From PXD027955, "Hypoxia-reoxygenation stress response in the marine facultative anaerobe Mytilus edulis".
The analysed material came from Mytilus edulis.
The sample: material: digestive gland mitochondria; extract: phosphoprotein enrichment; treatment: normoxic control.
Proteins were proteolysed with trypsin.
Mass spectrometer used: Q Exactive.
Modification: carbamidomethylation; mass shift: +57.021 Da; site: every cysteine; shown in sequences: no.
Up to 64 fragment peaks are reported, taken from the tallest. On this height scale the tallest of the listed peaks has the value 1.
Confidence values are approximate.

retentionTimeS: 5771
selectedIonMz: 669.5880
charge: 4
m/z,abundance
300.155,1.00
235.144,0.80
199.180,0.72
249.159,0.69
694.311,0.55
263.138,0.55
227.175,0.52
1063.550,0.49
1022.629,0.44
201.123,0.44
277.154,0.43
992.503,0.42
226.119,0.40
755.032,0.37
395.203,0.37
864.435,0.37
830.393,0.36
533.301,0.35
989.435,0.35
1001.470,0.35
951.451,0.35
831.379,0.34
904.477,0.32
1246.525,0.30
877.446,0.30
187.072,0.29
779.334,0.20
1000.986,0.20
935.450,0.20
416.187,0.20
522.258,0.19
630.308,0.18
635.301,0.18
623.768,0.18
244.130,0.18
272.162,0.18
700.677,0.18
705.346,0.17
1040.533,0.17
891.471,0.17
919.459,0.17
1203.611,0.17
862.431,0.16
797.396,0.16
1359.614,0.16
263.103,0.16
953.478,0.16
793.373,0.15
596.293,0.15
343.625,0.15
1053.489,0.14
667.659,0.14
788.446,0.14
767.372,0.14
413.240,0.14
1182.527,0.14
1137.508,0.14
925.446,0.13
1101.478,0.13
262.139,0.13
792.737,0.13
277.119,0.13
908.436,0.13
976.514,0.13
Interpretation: ADIIYVVDKGEIIEQGTHGDLM(+15.99)DK (high, 99%)
Mods: oxidation on M22; Elemental formula: C116H187N29O41S; Bonds covered: 15 of 23; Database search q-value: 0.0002; Neutral mass: 2674.323 Da; Order not fixed by the main ion series: A1-D2, K9-E11, E14-Q15, G16-T17, G19-D20, L21-M22, D23-K24
Explained peaks: 187.072 = b2+ | 244.130 = y2-H2O+ | 262.139 = y2+ | 272.162 = a3+ | 300.155 = b3+ | 413.240 = b4+ | 416.187 = y7++ | 522.258 = y4+ | 596.293 = y16+++ | 623.768 = y11++ | 630.308 = y6-CH4SO+ | 667.659 = y18+++ | 694.311 = y6+ | 700.677 = y19+++ | 755.032 = y20+++ | 767.372 = y7-CH4SO+ | 792.737 = y21+++ | 831.379 = y7+ | 951.451 = y17++ | 989.435 = y9+ | 1000.986 = y18++ | 1053.489 = y10-CH4SO+ | 1203.611 = b11+ | 1246.525 = y11+ | 1359.614 = y12+